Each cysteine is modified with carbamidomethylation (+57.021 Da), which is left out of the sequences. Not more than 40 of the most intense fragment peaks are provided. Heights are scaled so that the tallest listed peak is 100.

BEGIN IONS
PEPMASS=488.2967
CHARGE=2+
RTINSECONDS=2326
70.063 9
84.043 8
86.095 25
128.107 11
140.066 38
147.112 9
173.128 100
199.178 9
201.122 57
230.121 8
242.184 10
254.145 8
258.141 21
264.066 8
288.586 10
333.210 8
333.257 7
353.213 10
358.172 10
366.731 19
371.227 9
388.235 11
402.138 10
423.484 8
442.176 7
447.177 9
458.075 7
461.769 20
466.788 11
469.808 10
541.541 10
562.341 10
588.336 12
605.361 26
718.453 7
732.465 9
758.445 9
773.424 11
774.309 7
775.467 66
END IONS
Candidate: SLGLK[Carbamyl]TSVK - 0.85 / something else - 0.15
PTMs: carbamylation on K5 | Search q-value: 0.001 | Precursor neutral mass: 974.579 Da | Residues the ladder does not order: S1-L2, K5-T6, S7-V8
Labelled peaks:
  147.11 y1+
  333.21 y3+
  605.36 y5+
  718.45 y6+
  775.47 y7+
  388.24 y7++
  201.12 b2+
  258.14 b3+
  371.23 b4+
  588.34 y5-NH3+
  758.45 y7-NH3+
  353.21 b4-H2O+
  173.13 a2+
  86.10 imm(L/I)

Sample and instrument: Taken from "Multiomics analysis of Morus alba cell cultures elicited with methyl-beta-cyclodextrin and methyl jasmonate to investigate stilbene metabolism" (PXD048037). The sample material stems from Morus alba. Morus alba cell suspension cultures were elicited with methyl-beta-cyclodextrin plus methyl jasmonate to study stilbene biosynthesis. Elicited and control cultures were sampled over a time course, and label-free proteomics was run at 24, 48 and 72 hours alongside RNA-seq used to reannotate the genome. Sample conditions: material: suspension culture cells; extract: total protein, phenol extraction, tryptic digest. The proteins underwent trypsin digestion. Measured on 6550 iFunnel Q-TOF LC/MS (CID).